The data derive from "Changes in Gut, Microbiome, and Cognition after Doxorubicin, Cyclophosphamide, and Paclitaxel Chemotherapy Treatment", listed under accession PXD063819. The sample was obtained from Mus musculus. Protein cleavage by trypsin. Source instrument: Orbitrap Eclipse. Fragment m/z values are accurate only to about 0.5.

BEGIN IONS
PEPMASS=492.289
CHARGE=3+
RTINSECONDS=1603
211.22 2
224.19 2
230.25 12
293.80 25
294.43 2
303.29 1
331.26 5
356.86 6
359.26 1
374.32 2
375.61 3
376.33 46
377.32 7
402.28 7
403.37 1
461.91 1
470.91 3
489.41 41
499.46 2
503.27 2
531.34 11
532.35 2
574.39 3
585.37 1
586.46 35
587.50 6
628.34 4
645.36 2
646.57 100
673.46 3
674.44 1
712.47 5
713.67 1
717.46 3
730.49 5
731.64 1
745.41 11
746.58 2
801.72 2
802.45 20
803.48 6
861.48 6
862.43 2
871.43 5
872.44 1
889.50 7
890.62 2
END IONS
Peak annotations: 293.80 = y3 2+, 331.26 = b1, 356.86 = y5-H2O 2+, 376.33 = y1, 377.32 = y1 iso1, 402.28 = b2, 403.37 = b2 iso1, 489.41 = y2, 531.34 = b3, 532.35 = b3 iso1, 586.46 = y3, 587.50 = y3 iso1, 628.34 = b4-H2O, 673.46 = y4, 674.44 = y4 iso1, 712.47 = y5-H2O, 713.67 = y5-H2O iso1, 730.49 = y5, 731.64 = y5 iso1, 745.41 = b5, 746.58 = b5 iso1, 802.45 = b6, 803.48 = b6 iso1, 871.43 = b7-H2O, 872.44 = b7-H2O iso1, 889.50 = b7, 890.62 = b7 iso1
Match: [+229.1629]-TAEDVGSPLK[+229.1629]
Chance of being right: 99%
PTMs: a TMT 6/10/11-plex tag on the N-terminus and a TMT 6/10/11-plex tag on K10; Molecular formula: C59[13C]8H113N13[15N]2O21; Bond coverage: 8 of 9; Neutral mass: 1473.845 Da